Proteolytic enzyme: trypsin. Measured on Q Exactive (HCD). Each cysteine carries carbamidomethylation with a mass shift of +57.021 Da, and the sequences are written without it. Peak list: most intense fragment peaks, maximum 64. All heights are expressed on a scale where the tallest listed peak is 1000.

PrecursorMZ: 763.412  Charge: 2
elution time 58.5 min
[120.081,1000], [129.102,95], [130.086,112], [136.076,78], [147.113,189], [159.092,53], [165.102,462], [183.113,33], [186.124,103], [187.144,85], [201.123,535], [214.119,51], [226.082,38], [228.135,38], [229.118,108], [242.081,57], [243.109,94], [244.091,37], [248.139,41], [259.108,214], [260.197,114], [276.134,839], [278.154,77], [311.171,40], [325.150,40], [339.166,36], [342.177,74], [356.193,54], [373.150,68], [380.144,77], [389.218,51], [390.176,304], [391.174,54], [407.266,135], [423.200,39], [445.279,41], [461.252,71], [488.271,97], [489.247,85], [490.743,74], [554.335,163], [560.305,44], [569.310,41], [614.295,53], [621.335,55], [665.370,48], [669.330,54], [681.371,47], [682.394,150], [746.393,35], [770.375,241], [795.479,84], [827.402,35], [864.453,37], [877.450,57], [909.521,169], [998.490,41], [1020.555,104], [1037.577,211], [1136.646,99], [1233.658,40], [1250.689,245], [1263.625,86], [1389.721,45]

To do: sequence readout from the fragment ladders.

Precursor m/z = 763.412, charge = 2+, neutral mass = 1524.809 Da.

y series, C-terminal residue first, counted from water plus a proton (19.018):
y1 147.113: +128.095 = K
y2 260.197: +113.084 = L/I
y3 407.266: +147.069 = F
y4 554.335: +147.069 = F
y5 682.394: +128.059 = Q
y6 795.479: +113.085 = L/I
y7 909.521: +114.042 = N
y8 1037.577: +128.056 = Q
y9 1136.646: +99.069 = V
y10 1250.689: +114.043 = N
Final y -> MH+: 275.13 = maybe F + Q, or K + M(+15.99); order not shown

b ions read from the N-terminal end; the starting point is a proton (1.007):
b2 276.134: +275.127 = maybe F + Q, or K + M(+15.99); order not shown
b3 390.176: +114.042 = N
b4 489.247: +99.071 = V

Combined: (275.127 Da)NVQNLQFFLK. These steps give only the mass of each gap. Any L could be I.

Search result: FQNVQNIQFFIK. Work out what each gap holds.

FQ weighs 275.127, for the gap of 275.127.
Total: 1524.809 Da calculated, 1524.809 Da from the precursor.

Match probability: 0.99
What each peak is: immonium F = 120.081, y(1)-H2O = 129.102, y(1)-NH3 = 130.086, y(1) = 147.113, internal NV-CO = 186.124, internal NV = 214.119, internal VQ = 228.135, internal QN = 243.109, a(2) = 248.139, b(2)-NH3 = 259.108, y(2) = 260.197, b(2) = 276.134, internal QNV = 342.177, internal QNI = 356.193, b(3)-NH3 = 373.150, internal IQF = 389.218, b(3) = 390.176, y(3) = 407.266, internal QFF = 423.200, a(4) = 461.252, b(4) = 489.247, y(4) = 554.335, y(5)-NH3 = 665.370, y(11)-NH3^2+ = 681.371, y(5) = 682.394, y(6) = 795.479, b(7)-NH3 = 827.402, y(7) = 909.521, y(8)-NH3 = 1020.555, y(8) = 1037.577, y(9) = 1136.646, y(10)-NH3 = 1233.658, y(10) = 1250.689